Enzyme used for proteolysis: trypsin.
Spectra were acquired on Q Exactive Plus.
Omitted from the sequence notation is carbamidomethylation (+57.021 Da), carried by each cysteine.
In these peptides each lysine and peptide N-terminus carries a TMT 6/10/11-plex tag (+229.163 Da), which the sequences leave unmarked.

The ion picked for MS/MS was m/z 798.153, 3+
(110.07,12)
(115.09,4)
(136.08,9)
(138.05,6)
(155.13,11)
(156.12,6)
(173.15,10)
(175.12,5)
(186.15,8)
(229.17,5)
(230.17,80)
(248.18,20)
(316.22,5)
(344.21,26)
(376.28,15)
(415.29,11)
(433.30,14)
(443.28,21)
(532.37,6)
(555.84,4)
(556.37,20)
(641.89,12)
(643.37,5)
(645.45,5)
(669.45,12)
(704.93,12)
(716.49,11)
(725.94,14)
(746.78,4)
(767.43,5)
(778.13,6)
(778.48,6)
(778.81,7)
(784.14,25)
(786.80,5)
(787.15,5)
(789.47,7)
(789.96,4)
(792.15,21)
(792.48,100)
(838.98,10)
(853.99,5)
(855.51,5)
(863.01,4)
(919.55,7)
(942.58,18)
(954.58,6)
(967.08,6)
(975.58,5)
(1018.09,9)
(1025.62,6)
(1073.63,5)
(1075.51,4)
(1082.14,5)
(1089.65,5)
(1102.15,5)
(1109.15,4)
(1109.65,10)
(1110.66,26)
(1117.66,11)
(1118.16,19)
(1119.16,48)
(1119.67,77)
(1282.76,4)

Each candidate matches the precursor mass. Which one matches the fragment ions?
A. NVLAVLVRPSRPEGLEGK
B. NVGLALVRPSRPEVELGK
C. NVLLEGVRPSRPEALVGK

C fits best.

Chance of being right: 0.99
What each peak is:
y1 376.28
y2 433.30
y3 532.37
y4 645.45
y5 716.49
y7 942.58
y10 1282.76
y10++ 641.89
y16++ 975.58
b1 344.21
b2 443.28
b3 556.37
b4 669.45
b6 855.51
b7 954.58
b8++ 555.84
b11++ 725.94
b13++ 838.98
y13-NH3++ 789.47
y14-NH3++ 853.99
y16-NH3++ 967.08
a1 316.22
a2 415.29
precursor-H2O+++ 792.15
precursor-NH3+++ 792.48
tag ion 230.17